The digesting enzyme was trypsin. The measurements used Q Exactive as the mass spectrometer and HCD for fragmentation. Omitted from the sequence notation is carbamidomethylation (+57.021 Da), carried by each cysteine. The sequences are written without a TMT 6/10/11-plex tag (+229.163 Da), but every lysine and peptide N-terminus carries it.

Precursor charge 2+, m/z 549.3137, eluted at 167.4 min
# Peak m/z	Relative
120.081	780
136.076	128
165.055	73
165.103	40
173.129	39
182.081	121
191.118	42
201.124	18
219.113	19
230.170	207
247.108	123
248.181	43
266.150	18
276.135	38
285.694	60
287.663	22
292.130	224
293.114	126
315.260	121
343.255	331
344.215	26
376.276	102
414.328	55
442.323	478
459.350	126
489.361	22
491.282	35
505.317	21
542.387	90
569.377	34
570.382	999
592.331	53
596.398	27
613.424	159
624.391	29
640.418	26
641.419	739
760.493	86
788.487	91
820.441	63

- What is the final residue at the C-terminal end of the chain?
  The residue is tyrosine (Y).

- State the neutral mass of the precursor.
  1096.613 Da = 2 × (m/z − 1.00728).

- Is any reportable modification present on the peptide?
  Modifications to report: none.

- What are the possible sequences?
  #1 LVQAFQY [99%]

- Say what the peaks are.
  y(1) +Y (182.081); b(1) +L (343.255); b(2) +V (442.323); b(3) +Q (570.382); b(4) +A (641.419); b(5) +F (788.487); y(2)-H2O (292.130); y(2)-NH3 (293.114); b(4)-NH3 (624.391); a(1) (315.260); a(2) (414.328); a(3) (542.387); a(4) (613.424); a(5) (760.493); AF-CO internal (191.118); AF internal (219.113); FQ internal (276.135); immonium F (120.081); immonium Y (136.076); whole tag (230.170)